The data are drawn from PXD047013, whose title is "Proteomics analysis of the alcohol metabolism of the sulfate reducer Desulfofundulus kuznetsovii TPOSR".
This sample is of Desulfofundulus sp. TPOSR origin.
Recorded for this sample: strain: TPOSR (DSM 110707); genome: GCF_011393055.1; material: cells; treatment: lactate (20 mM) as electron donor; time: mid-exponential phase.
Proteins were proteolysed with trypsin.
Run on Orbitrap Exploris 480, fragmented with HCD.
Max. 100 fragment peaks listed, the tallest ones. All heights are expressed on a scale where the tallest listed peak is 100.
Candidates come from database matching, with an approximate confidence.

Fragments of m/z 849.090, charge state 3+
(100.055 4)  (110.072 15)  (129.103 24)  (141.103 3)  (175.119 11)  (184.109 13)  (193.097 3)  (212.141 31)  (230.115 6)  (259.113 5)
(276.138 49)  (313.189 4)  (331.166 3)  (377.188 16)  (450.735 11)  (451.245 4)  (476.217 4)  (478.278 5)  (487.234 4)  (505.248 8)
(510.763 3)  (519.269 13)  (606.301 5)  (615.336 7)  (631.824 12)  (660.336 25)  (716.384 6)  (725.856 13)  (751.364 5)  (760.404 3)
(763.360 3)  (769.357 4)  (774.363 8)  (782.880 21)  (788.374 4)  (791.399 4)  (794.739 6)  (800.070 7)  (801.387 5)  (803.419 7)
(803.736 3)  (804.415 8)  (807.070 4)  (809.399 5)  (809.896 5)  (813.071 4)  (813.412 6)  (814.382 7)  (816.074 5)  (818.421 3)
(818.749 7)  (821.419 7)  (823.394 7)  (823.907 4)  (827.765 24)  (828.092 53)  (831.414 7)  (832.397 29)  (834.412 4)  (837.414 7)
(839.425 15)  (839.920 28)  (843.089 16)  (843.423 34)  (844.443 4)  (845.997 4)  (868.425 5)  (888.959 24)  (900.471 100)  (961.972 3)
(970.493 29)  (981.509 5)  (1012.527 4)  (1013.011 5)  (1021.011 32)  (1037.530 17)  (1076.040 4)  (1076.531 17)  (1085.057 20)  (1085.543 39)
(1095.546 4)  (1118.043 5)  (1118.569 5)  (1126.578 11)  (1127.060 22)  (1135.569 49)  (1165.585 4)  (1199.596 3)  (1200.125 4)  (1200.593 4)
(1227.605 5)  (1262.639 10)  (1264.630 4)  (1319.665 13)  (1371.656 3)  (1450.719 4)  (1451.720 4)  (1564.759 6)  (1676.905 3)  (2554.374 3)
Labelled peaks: y1 +R = 175.12, y4 +GVF = 478.28, y5 +H = 615.34, y6 +T = 716.38, y7 +S = 803.42, y8 +P = 900.47, y8 2+ = 450.74, y9 +H = 1037.53, y9 2+ = 519.27, y10 +Q = 1165.59, y11 +P = 1262.64, y11 2+ = 631.82, y12 +G = 1319.67, y12 2+ = 660.34, y13 +M = 1450.72, y13 2+ = 725.86, y14 +N = 1564.76, y14 2+ = 782.88, y15 2+ +L = 839.43, y16 2+ +V = 888.96, y17 2+ +Y = 970.49, y18 2+ +T = 1021.01, y19 2+ +Q = 1085.06, y20 2+ +T = 1135.57, y21 2+ +K = 1199.60, b2 +M(+15.99)K = 276.14, b3 +T = 377.19, b4 +Q = 505.25, b5 +T = 606.30, b6 +Y = 769.36, b7 +V = 868.43, b8 +L = 981.51, b9 +N = 1095.55, b14 2+ = 823.39, y9-NH3 2+ = 510.76, y14-NH3 2+ = 774.36, y17-NH3 2+ = 961.97, y19-H2O 2+ = 1076.04, y19-NH3 2+ = 1076.53, y20-NH3 2+ = 1127.06, b2-CH4SO = 212.14, b2-NH3 = 259.11, b3-CH4SO = 313.19, b4-H2O = 487.23, b14-H2O 2+ = 814.38, p-H2O 3+ = 843.09, p-NH3 3+ = 843.42, int TQ = 230.12, imm(H) = 110.07, y15 2+ isotope = 839.92, y13 isotope = 1451.72
Proposed peptide: M(+15.99)KTQTYVLNMGPQHPSTHGVFR (secure)
Modified residues: oxidation on M1; Chemical formula: C111H173N33O32S2; Calculated mass: 2544.2366 Da; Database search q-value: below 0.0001